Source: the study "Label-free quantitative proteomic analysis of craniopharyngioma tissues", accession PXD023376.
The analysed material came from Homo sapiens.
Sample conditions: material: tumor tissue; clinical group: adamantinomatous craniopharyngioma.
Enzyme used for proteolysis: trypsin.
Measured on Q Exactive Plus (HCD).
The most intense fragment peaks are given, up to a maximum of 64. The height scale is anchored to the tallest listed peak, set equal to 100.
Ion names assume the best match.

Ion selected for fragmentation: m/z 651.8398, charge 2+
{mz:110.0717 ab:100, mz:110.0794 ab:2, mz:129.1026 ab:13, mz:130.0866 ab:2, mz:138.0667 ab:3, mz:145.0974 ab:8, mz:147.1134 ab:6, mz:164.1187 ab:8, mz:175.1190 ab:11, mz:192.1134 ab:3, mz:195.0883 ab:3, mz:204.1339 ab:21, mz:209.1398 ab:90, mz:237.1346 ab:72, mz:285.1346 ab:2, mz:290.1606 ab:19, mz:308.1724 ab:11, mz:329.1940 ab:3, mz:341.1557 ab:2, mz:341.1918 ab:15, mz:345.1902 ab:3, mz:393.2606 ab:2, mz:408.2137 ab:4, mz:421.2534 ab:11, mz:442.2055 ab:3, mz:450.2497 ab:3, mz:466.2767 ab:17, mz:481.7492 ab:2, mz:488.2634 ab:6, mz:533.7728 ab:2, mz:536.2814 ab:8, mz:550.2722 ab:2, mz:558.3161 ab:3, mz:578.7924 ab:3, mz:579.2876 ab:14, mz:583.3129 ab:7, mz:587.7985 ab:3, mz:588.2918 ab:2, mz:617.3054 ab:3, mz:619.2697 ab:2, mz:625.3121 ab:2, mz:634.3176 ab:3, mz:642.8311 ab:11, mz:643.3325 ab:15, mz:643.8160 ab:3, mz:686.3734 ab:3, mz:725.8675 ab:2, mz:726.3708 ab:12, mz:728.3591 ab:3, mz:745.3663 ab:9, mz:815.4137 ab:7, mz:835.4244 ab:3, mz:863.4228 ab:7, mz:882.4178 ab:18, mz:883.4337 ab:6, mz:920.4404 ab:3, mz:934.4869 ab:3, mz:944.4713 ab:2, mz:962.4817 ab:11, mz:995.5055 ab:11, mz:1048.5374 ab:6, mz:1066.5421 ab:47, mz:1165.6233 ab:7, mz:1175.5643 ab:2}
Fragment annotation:
m/z 110.07: H immonium
m/z 129.10: y1-H2O
m/z 130.09: y1-NH3
m/z 147.11: y1
m/z 195.09: internal HG
m/z 204.13: y2
m/z 209.14: a2
m/z 237.13: b2
m/z 285.13: internal FH
m/z 290.16: b3-H2O
m/z 308.17: b3
m/z 341.19: y3
m/z 393.26: a4
m/z 408.21: b7(2+)
m/z 421.25: b4
m/z 450.25: internal ALHQ
m/z 481.75: b8(2+)
m/z 488.26: y4
m/z 533.77: y9(2+)
m/z 550.27: b9(2+)
m/z 558.32: b5
m/z 578.79: b10(2+)
m/z 583.31: y10(2+)
m/z 617.31: y5
m/z 642.83: p-H2O(2+)
m/z 643.33: p-NH3(2+)
m/z 686.37: b6
m/z 745.37: y6
m/z 815.41: b7
m/z 882.42: y7
m/z 934.49: a8
m/z 944.47: b8-H2O
m/z 962.48: b8
m/z 995.51: y8
m/z 1048.54: y9-H2O
m/z 1066.54: y9
m/z 1165.62: y10
Rank 1: HVALHQEFHGK (99%)
Modifications: none
Calculated monoisotopic mass: 1301.6629 Da
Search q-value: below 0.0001
Observed mass: 1301.665 Da
Residues whose order the peaks leave open: none